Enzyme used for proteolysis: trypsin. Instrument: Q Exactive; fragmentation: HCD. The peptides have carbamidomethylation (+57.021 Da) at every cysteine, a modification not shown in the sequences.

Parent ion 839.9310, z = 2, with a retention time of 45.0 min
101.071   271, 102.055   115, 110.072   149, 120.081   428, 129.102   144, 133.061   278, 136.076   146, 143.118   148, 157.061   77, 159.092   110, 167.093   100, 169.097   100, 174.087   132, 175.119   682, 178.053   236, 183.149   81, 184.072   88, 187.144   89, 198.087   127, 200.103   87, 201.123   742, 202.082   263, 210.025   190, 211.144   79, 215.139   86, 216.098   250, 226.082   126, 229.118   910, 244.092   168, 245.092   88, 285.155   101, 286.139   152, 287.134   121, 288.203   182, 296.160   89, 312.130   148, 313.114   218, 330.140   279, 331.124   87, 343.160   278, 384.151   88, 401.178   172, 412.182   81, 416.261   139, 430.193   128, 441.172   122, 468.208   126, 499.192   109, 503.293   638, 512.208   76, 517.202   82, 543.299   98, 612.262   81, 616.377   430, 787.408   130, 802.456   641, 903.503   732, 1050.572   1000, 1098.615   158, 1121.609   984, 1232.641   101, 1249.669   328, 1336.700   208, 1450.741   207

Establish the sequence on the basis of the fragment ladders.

The precursor at m/z 839.9310 with charge 2+ has a neutral mass of 1677.847 Da.

Starting from water plus a proton (19.018), the y series reads from the C-terminus:
y1 175.119: +156.101 = R
y2 288.203: +113.084 = L/I
y3 416.261: +128.058 = Q
y4 503.293: +87.032 = S
y5 616.377: +113.084 = L/I
y6 802.456: +186.079 = W
y7 903.503: +101.047 = T
y8 1050.572: +147.069 = F
y9 1121.609: +71.037 = A
y10 1249.669: +128.060 = Q
y11 1336.700: +87.031 = S
y12 1450.741: +114.041 = N
From the last y ion to the whole peptide (MH+): 228.11 = a gap (could be D + L/I, or E + V, in either order)

b-ion series, N-terminus onward, starting at 1.007 (a proton):
b2 229.118: +228.111 = a gap (could be D + L/I, or E + V, or M + P, in either order)
b3 343.160: +114.042 = N
b4 430.193: +87.033 = S

From these steps alone: <gap 228.111>NSQAFTWLSQLR. L is written for L/I.

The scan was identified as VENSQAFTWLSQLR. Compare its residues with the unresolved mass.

228.111 Da is VE, whose residues add up to 228.111.
Its calculated mass is 1677.847 Da, and the precursor gives 1677.847.

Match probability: 99%
Explained peaks: 101.071 = immonium Q; 102.055 = immonium E; 120.081 = immonium F; 159.092 = immonium W; 174.087 = int. NS-CO; 175.119 = y1; 184.072 = int. NS-H2O; 198.087 = int. SQ-H2O; 200.103 = int. QA; 201.123 = a2; 202.082 = int. NS; 216.098 = int. SQ; 226.082 = int. EN-H2O; 229.118 = b2; 244.092 = int. EN; 287.134 = int. SQA; 288.203 = y2; 312.130 = int. NSQ-H2O; 313.114 = int. ENS-H2O; 330.140 = int. NSQ; 331.124 = int. ENS; 343.160 = b3; 401.178 = int. NSQA; 412.182 = b4-H2O; 416.261 = y3; 430.193 = b4; 503.293 = y4; 612.262 = b6-NH3; 616.377 = y5; 802.456 = y6; 903.503 = y7; 1050.572 = y8; 1121.609 = y9; 1232.641 = y10-NH3; 1249.669 = y10; 1336.700 = y11; 1450.741 = y12